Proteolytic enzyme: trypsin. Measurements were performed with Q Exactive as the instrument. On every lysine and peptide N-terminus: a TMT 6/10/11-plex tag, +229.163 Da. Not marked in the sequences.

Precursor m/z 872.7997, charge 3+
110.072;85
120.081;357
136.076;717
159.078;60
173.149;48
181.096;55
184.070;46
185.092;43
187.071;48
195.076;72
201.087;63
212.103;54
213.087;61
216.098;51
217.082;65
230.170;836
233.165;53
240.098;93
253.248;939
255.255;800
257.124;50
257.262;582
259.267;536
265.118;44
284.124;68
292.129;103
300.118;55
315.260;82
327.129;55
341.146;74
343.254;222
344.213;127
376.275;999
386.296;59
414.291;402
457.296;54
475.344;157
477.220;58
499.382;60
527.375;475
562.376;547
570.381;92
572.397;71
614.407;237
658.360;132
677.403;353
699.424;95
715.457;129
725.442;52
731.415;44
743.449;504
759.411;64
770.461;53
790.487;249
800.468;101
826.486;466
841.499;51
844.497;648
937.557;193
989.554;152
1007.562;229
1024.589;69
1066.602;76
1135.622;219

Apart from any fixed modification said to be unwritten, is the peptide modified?
Nope.

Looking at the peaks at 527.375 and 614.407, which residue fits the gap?
The peaks are 87.032 apart, matching serine (S) with residue mass 87.032.

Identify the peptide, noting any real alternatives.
{"LAISETYQQTDAEFLDSVK": "99%"}

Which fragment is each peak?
{"y1": 376.275, "y2": 475.344, "y3": 562.376, "y4": 677.403, "y5": 790.487, "y6": 937.557, "y7": 1066.602, "b1": 343.254, "b2": 414.291, "b3": 527.375, "b4": 614.407, "b5": 743.449, "b6": 844.497, "b7": 1007.562, "b8": 1135.622, "b5-H2O": 725.442, "b6-H2O": 826.486, "b7-H2O": 989.554, "a1": 315.260, "a2": 386.296, "a3": 499.382, "a5": 715.457, "int DA-CO": 159.078, "int DA": 187.071, "int AE": 201.087, "int SE": 217.082, "int QQ": 257.124, "int TY": 265.118, "int YQ": 292.129, "imm F": 120.081, "imm Y": 136.076, "cleaved tag": 230.170}

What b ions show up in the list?
b1, b2, b3, b4, b5, b6, b7 and b8.

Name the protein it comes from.
protein-serine/threonine phosphatase (KIW84_052420, A0A9D4WQ20, Pisum sativum), residues 163 to 181.